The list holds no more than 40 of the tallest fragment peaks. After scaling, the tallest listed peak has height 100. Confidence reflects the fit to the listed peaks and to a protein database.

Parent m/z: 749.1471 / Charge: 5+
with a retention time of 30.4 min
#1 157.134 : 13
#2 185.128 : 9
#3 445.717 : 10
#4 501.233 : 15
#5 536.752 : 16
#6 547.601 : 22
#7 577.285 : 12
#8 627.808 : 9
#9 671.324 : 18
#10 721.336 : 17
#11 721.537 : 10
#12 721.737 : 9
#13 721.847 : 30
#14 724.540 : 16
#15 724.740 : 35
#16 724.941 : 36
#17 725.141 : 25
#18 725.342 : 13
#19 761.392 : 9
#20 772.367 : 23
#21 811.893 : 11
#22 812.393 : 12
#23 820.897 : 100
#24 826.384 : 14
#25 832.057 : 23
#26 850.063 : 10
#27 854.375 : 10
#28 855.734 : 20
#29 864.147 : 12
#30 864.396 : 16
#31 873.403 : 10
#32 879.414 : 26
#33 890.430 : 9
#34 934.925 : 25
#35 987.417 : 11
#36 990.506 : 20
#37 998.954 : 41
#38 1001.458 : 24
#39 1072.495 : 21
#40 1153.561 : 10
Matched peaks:
- 157.134: a2
- 185.128: b2
- 547.601: y15^3
- 577.285: y10^2
- 627.808: y11^2
- 671.324: y12^2
- 721.847: y13^2
- 761.392: y6
- 772.367: y14^2
- 811.893: y15-18^2
- 812.393: y15-18^2 iso1
- 820.897: y15^2
- 864.396: b15-18^2
- 990.506: y9
- 1153.561: y10
Top candidate: ALTEMPDYQAAD[+57.0215]ERPNNQPTTSTYGTANTENRK
Confidence in the match: less likely, 5%
Also possible: ALTEMPD[+57.0215]YQAADERPNNQPTTSTYGTANTENRK (less likely, 5%); ALTEMPDYQAADE[+57.0215]RPNNQPTTSTYGTANTENRK (less likely, 5%); ALTE[+57.0215]MPDYQAADERPNNQPTTSTYGTANTENRK (less likely, 5%); other (more likely than not, 80%)
Precursor neutral mass: 3740.699 Da

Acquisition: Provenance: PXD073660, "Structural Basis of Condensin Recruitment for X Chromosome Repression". Sample source (organism): Caenorhabditis elegans. The sample: treatment: BS3 cross-linking; dose: 0.5 mM BS3; extract: in-gel trypsin digest of cross-linked bands. The digestion used trypsin. The instrument in this experiment was Orbitrap Ascend.